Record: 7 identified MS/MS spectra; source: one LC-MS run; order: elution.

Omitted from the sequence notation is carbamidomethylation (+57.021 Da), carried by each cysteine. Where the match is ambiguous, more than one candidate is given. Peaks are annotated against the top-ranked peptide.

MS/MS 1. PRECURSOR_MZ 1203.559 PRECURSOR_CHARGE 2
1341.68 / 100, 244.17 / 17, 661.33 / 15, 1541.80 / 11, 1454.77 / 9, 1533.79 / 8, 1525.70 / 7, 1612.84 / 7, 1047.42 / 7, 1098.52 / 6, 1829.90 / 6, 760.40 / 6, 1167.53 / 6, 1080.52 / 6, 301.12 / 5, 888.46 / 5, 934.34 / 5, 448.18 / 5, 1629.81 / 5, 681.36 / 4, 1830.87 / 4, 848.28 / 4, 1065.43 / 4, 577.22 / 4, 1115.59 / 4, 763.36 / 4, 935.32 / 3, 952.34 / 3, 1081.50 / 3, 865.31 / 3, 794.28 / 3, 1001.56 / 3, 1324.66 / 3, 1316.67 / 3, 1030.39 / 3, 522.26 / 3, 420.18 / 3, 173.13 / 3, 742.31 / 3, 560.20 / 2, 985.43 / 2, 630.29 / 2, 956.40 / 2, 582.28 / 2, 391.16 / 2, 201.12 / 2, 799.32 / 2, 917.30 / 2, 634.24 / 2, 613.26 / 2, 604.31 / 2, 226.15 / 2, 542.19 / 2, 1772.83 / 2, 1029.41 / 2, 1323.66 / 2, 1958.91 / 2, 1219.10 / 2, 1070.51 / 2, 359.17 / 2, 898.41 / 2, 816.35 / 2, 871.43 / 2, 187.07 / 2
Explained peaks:
244.17 → y2 +PK
604.31 → y5 +CSI
661.33 → y6 +G
760.40 → y7 +V
888.46 → y8 +Q
1001.56 → y9 +L
1115.59 → y10 +N
1341.68 → y12 +PE
1454.77 → y13 +I
1541.80 → y14 +S
1612.84 → y15 +A
1772.83 → y16 +C
1829.90 → y17 +G
1958.91 → y18 +E
187.07 → b2 +GE
301.12 → b3 +N
448.18 → b4 +F
577.22 → b5 +E
634.24 → b6 +G
794.28 → b7 +C
865.31 → b8 +A
952.34 → b9 +S
1065.43 → b10 +I
226.15 → y2-18
871.43 → y8-17
1323.66 → y12-18
1324.66 → y12-17
560.20 → b5-17
848.28 → b8-17
934.34 → b9-18
935.32 → b9-17
1047.42 → b10-18
420.18 → a4
173.13 → SI-28 internal
201.12 → SI internal
391.16 → ENF internal
582.28 → PENLQ internal
681.36 → PENLQV internal
What it could be: {"GENFEGCASIPENLQVGCSIPK": 0.99}

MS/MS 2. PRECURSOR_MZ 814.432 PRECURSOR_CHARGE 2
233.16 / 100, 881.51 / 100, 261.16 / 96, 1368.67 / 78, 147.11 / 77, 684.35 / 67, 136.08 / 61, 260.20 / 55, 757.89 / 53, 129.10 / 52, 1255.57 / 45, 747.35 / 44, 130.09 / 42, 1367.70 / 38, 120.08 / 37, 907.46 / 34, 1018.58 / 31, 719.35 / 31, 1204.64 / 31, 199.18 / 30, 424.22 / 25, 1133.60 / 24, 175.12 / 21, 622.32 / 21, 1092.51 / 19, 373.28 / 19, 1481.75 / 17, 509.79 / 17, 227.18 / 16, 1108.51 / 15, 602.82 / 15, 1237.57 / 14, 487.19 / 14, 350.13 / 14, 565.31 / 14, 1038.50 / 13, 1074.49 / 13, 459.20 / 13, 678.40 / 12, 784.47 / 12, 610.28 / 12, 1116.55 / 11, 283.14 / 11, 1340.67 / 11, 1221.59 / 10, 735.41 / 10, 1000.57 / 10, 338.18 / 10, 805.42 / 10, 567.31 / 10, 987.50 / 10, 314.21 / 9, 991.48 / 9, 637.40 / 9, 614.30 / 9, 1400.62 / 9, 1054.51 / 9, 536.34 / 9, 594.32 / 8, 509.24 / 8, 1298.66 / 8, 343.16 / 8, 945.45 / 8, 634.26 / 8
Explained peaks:
147.11 → y1 +K
260.20 → y2 +I
373.28 → y3 +L
536.34 → y4 +Y
637.40 → y5 +T
784.47 → y6 +F
881.51 → y7 +P
1018.58 → y8 +H
509.79 → y8^2+
1133.60 → y9 +D
567.31 → y9^2+
1204.64 → y10 +A
602.82 → y10^2+
1367.70 → y11 +Y
684.35 → y11^2+
757.89 → y12^2+ +F
261.16 → b2 +IF
424.22 → b3 +Y
610.28 → b5 +AD
747.35 → b6 +H
1092.51 → b9 +PFT
1255.57 → b10 +Y
1368.67 → b11 +L
1481.75 → b12 +I
129.10 → y1-18
130.09 → y1-17
1000.57 → y8-18
1237.57 → b10-18
233.16 → a2
719.35 → a6
1340.67 → a11
805.42 → parent-18^2+
199.18 → LI-28 internal
227.18 → LI internal
350.13 → YAD internal
487.19 → YADH internal
509.24 → PFTY internal
622.32 → PFTYL internal
735.41 → PFTYLI internal
120.08 → imm F
136.08 → imm Y
What it could be: {"IFYADHPFTYLIK": 0.99}

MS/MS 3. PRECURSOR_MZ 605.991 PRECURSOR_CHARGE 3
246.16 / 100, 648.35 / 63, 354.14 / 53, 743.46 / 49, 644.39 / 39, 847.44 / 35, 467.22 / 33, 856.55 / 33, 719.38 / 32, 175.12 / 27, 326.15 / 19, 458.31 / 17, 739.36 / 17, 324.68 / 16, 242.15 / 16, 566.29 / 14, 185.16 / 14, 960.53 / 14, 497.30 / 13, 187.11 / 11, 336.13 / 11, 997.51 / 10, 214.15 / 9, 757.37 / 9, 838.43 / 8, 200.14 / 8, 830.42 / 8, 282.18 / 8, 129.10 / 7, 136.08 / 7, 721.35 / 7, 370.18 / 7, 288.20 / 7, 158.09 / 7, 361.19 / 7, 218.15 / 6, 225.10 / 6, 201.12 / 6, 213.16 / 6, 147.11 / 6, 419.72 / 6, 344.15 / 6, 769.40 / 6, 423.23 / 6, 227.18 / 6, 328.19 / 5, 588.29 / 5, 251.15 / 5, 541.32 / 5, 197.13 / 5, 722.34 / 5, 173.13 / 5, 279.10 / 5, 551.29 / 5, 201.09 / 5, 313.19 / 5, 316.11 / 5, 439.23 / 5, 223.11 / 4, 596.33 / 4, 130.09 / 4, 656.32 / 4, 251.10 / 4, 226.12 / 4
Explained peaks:
175.12 → y1 +R
423.23 → y3 +FT
551.29 → y4 +Q
648.35 → y5 +P
324.68 → y5^2+
719.38 → y6 +A
847.44 → y7 +Q
960.53 → y8 +L
242.15 → b2 +QI
313.19 → b3 +A
656.32 → b6 +EDV
757.37 → b7 +T
158.09 → y1-17
830.42 → y7-17
739.36 → b7-18
838.43 → b8-18
214.15 → a2
316.11 → AED internal
What it could be: {"QIAEDVTVLQAPQFTR": 0.99}

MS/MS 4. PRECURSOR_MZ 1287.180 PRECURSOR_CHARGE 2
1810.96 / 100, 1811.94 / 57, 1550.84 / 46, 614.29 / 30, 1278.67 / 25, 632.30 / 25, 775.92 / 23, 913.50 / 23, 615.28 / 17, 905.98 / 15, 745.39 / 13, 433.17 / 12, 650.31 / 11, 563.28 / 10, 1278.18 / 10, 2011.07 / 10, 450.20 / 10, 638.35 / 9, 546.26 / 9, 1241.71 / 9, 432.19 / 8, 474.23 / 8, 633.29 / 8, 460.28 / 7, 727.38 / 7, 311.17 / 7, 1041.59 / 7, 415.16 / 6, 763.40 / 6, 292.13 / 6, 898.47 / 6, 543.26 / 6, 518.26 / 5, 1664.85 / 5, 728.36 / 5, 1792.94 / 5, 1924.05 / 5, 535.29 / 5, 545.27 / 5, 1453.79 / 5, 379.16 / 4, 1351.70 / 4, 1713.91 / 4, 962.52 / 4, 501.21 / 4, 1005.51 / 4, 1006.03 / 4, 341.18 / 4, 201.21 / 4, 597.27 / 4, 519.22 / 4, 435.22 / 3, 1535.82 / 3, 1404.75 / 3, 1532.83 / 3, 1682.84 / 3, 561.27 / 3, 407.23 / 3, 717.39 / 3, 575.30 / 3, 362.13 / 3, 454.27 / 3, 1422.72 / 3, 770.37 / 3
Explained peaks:
460.28 → y4
575.30 → y5 +D
913.50 → y8 +PQL
1041.59 → y9 +K
1241.71 → y11 +TV
1453.79 → y13 +PD
1550.84 → y14 +P
775.92 → y14^2+
1713.91 → y15 +Y
1810.96 → y16 +P
905.98 → y16^2+
1924.05 → y17 +I
962.52 → y17^2+
2011.07 → y18 +S
1006.03 → y18^2+
292.13 → b2 +QY
379.16 → b3 +S
450.20 → b4 +A
563.28 → b5 +I
650.31 → b6 +S
763.40 → b7 +I
1532.83 → y14-18
1792.94 → y16-18
362.13 → b3-17
432.19 → b4-18
433.17 → b4-17
545.27 → b5-18
546.26 → b5-17
632.30 → b6-18
745.39 → b7-18
1005.51 → b9-18
535.29 → a5
1278.18 → parent-18^2+
1278.67 → parent-17^2+
435.22 → YSAI internal
638.35 → PPDTVK internal
What it could be: {"QYSAISIPYPPDTVKPQLDALEK": 0.99}

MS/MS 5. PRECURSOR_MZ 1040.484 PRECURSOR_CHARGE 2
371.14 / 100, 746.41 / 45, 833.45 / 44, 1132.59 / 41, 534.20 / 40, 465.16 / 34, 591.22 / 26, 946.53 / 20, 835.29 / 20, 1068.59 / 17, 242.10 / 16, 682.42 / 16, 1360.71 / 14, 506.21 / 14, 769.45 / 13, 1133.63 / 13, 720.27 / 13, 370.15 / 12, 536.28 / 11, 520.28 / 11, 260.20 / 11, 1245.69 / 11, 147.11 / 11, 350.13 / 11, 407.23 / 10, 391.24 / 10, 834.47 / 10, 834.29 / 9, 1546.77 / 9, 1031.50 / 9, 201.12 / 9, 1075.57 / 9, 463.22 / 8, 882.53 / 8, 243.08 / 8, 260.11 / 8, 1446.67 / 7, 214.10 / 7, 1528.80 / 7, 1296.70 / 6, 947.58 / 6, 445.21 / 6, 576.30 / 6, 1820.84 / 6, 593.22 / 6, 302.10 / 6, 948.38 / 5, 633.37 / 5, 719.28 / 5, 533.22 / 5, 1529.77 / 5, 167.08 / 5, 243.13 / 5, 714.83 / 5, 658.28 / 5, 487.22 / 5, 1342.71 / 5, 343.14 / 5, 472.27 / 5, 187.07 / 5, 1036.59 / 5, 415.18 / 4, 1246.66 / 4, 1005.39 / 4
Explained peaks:
147.11 → y1 +K
260.20 → y2 +L
407.23 → y3 +M[Oxidation]
536.28 → y4 +E
746.41 → y6 +PI
833.45 → y7 +S
946.53 → y8 +L
1075.57 → y9 +E
1132.59 → y10 +G
1245.69 → y11 +L
1360.71 → y12 +D
1546.77 → y14 +GE
243.08 → b2 +[Gln->pyro-Glu]-QM
371.14 → b3 +Q
534.20 → b4 +Y
591.22 → b5 +G
720.27 → b6 +E
835.29 → b7 +D
948.38 → b8 +L
1005.39 → b9 +G
472.27 → y4-64
682.42 → y6-64
769.45 → y7-64
882.53 → y8-64
1068.59 → y10-64
1296.70 → y12-64
1342.71 → y12-18
1820.84 → y16-17
343.14 → a3
506.21 → a4
187.07 → GE internal
201.12 → LS internal
243.13 → EL internal
260.11 → MQ internal
302.10 → GED internal
350.13 → YGE internal
415.18 → GEDL internal
465.16 → YGED internal
487.22 → PIEM[Oxidation] internal
What it could be: {"[Gln->pyro-Glu]-QMQYGEDLGELSPIEM[Oxidation]LK": 0.95}

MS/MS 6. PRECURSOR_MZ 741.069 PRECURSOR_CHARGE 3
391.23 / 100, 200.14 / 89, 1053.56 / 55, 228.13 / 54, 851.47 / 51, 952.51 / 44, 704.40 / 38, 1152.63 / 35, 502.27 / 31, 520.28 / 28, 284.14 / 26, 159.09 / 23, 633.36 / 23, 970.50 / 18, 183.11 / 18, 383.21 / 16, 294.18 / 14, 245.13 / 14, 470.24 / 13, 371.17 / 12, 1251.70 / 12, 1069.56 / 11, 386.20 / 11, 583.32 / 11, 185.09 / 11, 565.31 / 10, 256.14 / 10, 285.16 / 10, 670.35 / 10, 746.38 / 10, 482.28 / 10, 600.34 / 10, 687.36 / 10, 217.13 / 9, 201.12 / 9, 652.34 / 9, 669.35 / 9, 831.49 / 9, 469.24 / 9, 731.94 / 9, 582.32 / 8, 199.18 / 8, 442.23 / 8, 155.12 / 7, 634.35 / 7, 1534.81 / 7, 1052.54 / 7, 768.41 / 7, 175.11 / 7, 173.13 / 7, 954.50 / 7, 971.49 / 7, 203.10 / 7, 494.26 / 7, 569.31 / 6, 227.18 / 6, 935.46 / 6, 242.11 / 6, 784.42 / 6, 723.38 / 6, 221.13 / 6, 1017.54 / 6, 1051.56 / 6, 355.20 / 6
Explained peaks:
294.18 → y2 +FK
391.23 → y3 +P
520.28 → y4 +E
633.36 → y5 +L
704.40 → y6 +A
851.47 → y7 +F
952.51 → y8 +T
1053.56 → y9 +T
1152.63 → y10 +V
1251.70 → y11 +V
1534.81 → y13 +PW
228.13 → b2 +NL
285.16 → b3 +G
386.20 → b4 +T
600.34 → b6 +TI
687.36 → b7 +S
784.42 → b8 +P
970.50 → b9 +W
1069.56 → b10 +V
502.27 → y4-18
469.24 → b5-18
582.32 → b6-18
669.35 → b7-18
670.35 → b7-17
1051.56 → b10-18
1052.54 → b10-17
200.14 → a2
173.13 → IS-28 internal
175.11 → TT-28 internal
183.11 → IS-18 internal
185.09 → SP internal
201.12 → IS internal
203.10 → TT internal
217.13 → PF-28 internal
245.13 → PF internal
256.14 → PW-28 internal
284.14 → PW internal
383.21 → PWV internal
470.24 → SPWV internal
482.28 → PWVV internal
583.32 → PWVVT internal
159.09 → imm W
What it could be: {"NLGTTISPWVVTTFALEPFK": 0.99}

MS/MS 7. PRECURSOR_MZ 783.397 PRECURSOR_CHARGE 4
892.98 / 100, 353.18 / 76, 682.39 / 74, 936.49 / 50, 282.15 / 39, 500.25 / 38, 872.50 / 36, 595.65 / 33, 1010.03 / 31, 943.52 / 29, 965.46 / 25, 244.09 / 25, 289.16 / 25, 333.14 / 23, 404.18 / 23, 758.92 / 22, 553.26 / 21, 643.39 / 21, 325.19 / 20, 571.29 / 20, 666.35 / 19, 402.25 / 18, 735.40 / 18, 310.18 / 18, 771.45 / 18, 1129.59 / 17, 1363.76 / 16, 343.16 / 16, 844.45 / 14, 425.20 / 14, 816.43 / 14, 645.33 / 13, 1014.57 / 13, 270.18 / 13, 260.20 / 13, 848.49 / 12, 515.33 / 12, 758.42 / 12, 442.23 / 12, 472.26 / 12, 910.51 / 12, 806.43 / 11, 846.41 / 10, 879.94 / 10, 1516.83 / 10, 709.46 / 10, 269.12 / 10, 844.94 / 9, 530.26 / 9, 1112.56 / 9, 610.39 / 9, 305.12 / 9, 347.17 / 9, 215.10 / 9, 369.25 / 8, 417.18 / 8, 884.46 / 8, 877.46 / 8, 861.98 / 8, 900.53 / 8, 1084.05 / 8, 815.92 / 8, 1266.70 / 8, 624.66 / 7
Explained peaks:
260.20 → y2 +LK
900.53 → y8
1516.83 → y13
758.92 → y13^2+
815.92 → y14^2+ +N
844.45 → y15^2+ +G
892.98 → y16^2+ +P
595.65 → y16^3+
936.49 → y17^2+ +S
624.66 → y17^3+
1010.03 → y18^2+ +F
310.18 → b3 +[Gln->pyro-Glu]-QVV
425.20 → b4 +D
553.26 → b5 +Q
666.35 → b6 +I
965.46 → b9 +QNG
884.46 → y16-17^2+
269.12 → PGN internal
343.16 → VDQ internal
442.23 → VVDQ internal
816.43 → y14^2+ isotope
What it could be: {"[Gln->pyro-Glu]-QVVDQIQNGFFSPGNPDEFKDLADILLK": 0.90}
Looks chimeric with: VVAVIGAVVDVQFDDELPPILNALEVQNR, 4+, precursor 783.93. Ions: b3 270.18, y2 289.16, b4 369.25, b7 610.39, y5 645.33, b8 709.46, y12 1363.76

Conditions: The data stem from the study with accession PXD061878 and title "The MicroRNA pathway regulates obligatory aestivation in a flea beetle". The sample is from Psylliodes chrysocephalus. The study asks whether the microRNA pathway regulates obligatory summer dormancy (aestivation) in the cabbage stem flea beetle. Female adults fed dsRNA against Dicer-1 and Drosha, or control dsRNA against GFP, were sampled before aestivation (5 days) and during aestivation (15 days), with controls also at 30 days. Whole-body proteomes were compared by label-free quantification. Enzyme used for proteolysis: trypsin. The measurements used Q Exactive as the mass spectrometer and HCD for fragmentation.